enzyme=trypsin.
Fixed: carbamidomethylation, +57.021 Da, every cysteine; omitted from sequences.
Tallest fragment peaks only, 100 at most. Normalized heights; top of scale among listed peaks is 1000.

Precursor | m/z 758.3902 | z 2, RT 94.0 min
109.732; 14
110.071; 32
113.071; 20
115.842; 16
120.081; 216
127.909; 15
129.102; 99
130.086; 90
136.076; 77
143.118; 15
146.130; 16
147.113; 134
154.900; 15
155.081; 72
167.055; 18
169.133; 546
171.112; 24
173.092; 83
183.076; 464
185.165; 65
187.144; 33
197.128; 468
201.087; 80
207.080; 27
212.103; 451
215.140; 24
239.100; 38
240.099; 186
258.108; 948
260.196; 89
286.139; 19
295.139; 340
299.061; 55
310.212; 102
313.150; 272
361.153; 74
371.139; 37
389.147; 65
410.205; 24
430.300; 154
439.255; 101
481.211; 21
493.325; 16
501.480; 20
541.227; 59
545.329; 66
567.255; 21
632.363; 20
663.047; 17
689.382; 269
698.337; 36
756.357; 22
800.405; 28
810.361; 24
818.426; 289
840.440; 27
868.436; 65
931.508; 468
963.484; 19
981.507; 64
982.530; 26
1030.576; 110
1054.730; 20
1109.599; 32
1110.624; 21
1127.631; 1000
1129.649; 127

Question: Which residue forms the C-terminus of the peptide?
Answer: K = lysine.

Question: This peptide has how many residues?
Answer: Number of residues: 15.

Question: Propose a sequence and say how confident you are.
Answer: EAGMPVIEGSDGLLK, 99%

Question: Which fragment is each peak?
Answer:
1127.631,y11
258.108,b3
169.133,int PV-CO
197.128,int PV
931.508,y9
183.076,b2-H2O
818.426,y8
689.382,y7
240.099,b3-H2O
430.300,y4
147.113,y1
1030.576,y10
310.212,int PVI
439.255,int PVIE
129.102,y1-H2O
130.086,y1-NH3
260.196,y2
173.092,a2
201.087,b2
361.153,a4
545.329,y5
389.147,b4
371.139,b4-H2O
171.112,int GL
567.255,b6-H2O
632.363,y6
286.139,int DGL
143.118,int GL-CO